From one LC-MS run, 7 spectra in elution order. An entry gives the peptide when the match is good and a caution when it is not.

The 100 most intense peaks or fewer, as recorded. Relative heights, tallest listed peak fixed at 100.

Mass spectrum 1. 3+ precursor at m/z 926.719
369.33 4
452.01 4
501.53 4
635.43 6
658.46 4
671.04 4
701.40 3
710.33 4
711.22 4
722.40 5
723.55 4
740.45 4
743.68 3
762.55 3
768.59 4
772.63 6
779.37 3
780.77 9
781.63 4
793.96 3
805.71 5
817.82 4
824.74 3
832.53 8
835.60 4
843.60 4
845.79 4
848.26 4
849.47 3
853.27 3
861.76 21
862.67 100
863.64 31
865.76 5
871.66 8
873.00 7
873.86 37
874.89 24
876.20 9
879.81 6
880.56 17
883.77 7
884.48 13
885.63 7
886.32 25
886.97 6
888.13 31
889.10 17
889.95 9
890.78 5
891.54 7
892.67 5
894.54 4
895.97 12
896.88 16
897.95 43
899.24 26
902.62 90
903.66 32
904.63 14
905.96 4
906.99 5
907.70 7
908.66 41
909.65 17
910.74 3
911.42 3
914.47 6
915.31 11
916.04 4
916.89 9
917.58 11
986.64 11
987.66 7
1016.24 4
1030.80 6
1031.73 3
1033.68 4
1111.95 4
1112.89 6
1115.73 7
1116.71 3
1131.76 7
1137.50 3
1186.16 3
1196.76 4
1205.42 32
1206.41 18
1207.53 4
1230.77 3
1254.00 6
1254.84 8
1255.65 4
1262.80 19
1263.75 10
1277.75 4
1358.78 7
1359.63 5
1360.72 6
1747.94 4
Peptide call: RPDGEGC(+57.02)VDEN(+0.98)EC(+57.02)QTKPGIC(+57.02)ENGR (0.90)
Taxon: Homo sapiens | Order not shown by the fragments: R1-P2, G4-D9, N11-E12, C13-Q14, T15-K16, P17-I19, C20-R24
Fragment annotation:
369.33  b3
635.43  y5
710.33  y12 2+
832.53  y14 2+
884.48  y8-H2O
885.63  y8-H2O 13C
888.13  y15-H2O 2+
896.88  y15 2+
902.62  y8
903.66  y8 13C
986.64  b9
1131.76  y10
1205.42  y21 2+
1262.80  y22 2+

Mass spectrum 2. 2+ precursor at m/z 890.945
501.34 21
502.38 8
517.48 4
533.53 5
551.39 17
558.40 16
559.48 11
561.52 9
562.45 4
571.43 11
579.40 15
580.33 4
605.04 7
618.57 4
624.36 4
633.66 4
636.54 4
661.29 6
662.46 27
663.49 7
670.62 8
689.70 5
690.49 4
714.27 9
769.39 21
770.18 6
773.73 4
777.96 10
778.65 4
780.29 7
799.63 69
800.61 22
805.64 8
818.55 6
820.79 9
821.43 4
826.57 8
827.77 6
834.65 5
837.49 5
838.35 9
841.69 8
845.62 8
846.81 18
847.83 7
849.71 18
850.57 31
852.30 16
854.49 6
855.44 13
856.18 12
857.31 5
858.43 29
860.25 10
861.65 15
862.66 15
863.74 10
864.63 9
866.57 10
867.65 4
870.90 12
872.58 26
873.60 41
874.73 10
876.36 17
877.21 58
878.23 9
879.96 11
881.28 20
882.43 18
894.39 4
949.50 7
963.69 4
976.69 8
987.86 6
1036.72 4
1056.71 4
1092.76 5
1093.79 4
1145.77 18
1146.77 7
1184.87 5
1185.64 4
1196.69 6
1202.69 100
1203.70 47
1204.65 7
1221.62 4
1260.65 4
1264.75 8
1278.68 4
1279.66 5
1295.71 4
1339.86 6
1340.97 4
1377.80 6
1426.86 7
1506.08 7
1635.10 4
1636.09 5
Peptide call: LIQSHPESAED(+57.02)LQEK (0.70)
Fragment annotation:
517.48  y4
551.39  a5
579.40  b5
580.33  b5 13C
777.96  y13 2+
818.55  y6
963.69  b9
1202.69  y10
1203.70  y10 13C
1264.75  b11
1377.80  b12

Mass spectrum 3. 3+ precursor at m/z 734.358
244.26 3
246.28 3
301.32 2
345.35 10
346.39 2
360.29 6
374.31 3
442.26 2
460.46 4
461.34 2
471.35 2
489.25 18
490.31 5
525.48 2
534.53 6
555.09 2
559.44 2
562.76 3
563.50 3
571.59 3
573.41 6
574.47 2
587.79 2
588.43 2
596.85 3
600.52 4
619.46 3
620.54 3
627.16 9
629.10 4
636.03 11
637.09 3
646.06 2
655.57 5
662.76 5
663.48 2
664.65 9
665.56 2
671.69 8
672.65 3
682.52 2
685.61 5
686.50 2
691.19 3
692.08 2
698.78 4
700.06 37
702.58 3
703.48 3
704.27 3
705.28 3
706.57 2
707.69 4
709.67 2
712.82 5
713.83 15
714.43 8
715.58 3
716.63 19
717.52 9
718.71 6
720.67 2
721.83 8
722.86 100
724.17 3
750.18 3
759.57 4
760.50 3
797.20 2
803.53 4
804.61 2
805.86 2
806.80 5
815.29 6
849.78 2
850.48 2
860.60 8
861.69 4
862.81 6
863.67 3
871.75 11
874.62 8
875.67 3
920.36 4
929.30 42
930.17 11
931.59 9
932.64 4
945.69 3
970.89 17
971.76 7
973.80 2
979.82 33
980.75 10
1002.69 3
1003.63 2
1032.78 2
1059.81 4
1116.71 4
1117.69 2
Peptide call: unknown

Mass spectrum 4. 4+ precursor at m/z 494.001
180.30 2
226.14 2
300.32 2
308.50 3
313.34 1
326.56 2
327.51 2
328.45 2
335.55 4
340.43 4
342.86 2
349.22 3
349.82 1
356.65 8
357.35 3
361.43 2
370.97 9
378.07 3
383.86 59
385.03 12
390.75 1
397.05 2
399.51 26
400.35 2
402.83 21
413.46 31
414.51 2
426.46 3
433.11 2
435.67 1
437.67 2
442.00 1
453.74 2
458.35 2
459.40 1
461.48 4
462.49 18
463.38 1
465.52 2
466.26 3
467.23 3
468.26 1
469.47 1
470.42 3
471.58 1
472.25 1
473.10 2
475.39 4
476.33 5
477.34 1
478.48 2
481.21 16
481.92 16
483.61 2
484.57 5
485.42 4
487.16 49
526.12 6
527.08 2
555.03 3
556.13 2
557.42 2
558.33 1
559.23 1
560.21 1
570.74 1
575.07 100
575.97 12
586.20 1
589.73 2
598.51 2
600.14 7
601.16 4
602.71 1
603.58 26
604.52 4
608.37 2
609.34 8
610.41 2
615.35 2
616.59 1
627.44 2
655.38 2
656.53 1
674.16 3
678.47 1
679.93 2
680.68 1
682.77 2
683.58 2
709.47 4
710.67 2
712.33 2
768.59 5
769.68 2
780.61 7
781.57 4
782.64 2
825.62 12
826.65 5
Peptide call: no confident match

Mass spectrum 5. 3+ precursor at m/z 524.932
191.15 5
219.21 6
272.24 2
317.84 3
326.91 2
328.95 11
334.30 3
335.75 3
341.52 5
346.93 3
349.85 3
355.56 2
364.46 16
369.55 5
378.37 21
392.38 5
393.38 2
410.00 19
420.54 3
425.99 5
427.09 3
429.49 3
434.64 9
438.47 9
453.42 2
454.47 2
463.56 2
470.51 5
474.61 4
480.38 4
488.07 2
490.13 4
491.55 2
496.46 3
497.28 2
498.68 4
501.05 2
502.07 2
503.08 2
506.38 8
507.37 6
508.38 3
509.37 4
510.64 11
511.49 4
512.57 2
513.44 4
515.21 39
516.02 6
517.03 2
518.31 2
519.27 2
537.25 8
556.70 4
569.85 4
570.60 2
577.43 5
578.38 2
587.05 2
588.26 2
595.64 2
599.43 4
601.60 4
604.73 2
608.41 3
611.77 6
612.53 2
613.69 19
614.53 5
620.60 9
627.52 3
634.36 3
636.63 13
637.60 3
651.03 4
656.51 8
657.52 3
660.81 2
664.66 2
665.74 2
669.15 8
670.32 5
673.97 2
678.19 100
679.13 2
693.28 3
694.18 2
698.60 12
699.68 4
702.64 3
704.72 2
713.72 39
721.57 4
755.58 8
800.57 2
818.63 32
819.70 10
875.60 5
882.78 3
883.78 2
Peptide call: unknown

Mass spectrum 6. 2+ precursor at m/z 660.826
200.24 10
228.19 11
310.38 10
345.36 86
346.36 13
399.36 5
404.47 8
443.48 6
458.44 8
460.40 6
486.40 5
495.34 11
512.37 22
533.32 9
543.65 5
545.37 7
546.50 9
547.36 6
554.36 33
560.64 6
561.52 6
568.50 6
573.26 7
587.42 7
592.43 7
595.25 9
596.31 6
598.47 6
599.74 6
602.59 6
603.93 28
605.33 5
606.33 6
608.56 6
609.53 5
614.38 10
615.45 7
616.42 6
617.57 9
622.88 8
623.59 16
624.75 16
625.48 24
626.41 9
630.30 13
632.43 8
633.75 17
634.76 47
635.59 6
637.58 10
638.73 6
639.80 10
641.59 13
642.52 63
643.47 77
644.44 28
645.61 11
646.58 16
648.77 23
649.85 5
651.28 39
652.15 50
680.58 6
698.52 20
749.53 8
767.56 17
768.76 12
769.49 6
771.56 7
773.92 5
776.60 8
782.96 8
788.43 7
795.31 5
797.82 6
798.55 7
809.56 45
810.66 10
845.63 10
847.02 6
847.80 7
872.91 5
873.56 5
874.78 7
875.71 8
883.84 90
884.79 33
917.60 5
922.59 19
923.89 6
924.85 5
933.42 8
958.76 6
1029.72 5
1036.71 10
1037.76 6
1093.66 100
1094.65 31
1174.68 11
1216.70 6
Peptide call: NIGNLFEEAE(+57.02)K (0.60); or NIGNLFEE(+57.02)AEK (0.10)
The peaks do not settle the modification site.
Fragment annotation (top candidate):
200.24  a2
228.19  b2
399.36  b4
404.47  y3
495.34  b5-NH3
512.37  b5
533.32  y4
603.93  y10 2+
641.59  b6-H2O
652.15  prec-H2O 2+
771.56  b7-NH3
788.43  b7
809.56  y6
810.66  y6 13C
917.60  b8
922.59  y7
1036.71  y8
1037.76  y8 13C
1093.66  y9
1094.65  y9 13C
1174.68  b10

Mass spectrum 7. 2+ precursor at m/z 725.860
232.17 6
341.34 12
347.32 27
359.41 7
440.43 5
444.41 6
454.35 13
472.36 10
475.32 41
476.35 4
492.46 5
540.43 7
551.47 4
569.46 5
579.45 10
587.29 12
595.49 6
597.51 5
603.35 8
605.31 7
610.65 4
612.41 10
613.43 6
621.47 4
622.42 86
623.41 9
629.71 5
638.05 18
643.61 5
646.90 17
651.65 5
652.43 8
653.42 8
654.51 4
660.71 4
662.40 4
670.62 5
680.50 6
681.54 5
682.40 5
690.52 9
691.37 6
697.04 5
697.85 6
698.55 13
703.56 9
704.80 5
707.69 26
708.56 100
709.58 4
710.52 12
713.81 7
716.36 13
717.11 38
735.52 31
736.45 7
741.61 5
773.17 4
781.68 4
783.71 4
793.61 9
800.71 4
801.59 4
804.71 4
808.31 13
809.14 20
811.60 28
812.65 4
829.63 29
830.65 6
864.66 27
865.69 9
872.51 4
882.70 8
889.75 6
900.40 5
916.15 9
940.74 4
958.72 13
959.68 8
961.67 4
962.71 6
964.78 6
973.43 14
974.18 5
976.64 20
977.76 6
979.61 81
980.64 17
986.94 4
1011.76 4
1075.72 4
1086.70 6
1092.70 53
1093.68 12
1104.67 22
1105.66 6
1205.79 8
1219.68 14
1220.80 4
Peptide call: unknown

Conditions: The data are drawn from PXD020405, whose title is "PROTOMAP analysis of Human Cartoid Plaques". Species: Homo sapiens. The sample: material: carotid atherosclerotic plaque tissue; clinical group: carotid atherosclerosis; method: SDS-PAGE in-gel tryptic digest, label-free LC-MS/MS; fraction: gel band 1. Peptides were produced with trypsin as the protease. How were the ions fragmented? By CID. Fragment tolerance: 0.5 m/z.